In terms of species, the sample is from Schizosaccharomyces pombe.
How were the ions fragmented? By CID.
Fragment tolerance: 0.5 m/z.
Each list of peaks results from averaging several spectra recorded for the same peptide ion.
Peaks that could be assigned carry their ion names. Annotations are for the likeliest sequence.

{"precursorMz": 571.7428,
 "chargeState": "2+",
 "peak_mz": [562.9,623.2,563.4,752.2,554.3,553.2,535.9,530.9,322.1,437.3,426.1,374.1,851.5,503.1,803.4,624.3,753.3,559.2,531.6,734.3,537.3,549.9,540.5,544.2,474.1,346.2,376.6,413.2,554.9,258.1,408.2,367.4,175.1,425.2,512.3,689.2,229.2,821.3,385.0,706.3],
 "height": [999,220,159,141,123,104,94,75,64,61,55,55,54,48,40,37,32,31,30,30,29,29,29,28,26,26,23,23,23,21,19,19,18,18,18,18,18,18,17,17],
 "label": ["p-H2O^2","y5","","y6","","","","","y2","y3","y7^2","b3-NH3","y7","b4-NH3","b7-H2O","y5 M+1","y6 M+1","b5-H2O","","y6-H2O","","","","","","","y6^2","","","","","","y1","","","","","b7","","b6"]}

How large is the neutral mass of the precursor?
1141.471 Da; that is (m/z − 1.00728) times 2.

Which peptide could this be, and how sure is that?
QYVEGEDM[+15.9949]R, probability 0.99

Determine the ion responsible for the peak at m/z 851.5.
Peak at m/z 851.5, assigned y7: the last 7 residues (VEGEDMR), charge 1+.

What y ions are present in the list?
y1, y2, y3, y5, y6 and y7.